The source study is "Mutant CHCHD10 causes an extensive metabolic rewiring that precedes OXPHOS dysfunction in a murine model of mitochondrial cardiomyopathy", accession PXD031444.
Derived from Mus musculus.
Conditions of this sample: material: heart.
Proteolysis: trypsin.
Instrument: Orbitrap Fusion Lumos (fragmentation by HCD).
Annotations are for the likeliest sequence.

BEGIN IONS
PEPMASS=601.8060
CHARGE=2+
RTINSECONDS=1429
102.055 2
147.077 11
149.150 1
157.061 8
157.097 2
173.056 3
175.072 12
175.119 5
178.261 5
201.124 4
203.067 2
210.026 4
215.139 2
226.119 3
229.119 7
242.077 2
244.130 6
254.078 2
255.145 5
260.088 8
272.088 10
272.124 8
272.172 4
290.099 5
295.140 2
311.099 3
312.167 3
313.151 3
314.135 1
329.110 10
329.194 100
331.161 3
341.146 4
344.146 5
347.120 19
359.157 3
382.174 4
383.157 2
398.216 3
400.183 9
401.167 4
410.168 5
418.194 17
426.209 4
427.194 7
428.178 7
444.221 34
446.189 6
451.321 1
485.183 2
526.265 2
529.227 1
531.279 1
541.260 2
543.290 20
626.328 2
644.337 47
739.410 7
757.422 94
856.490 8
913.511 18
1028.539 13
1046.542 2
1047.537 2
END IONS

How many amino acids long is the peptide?
Length: 11 residues.

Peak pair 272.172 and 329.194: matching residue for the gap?
Peak-to-peak difference 57.022; matches glycine (G), residue mass 57.021.

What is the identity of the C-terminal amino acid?
R, that is, arginine.

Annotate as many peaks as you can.
147.077,a(2)
157.061,b(2)-H2O
175.072,b(2)
175.119,y(1)
255.145,y(2)-NH3
272.088,b(3)-H2O
272.172,y(2)
290.099,b(3)
312.167,y(3)-NH3
329.194,y(3)
398.216,y(4)-H2O
913.511,y(8)
1028.539,y(9)

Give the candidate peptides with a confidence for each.
SSDPRMLSGPR
Confidence: 0.90

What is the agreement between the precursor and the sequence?
Calc. m/z 601.8010, error +8.4 ppm.

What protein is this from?
Papilin (Papln, Q9EPX2), residues 555 to 565.

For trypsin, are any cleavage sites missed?
The enzyme failed to cut after R5, giving a count of 1.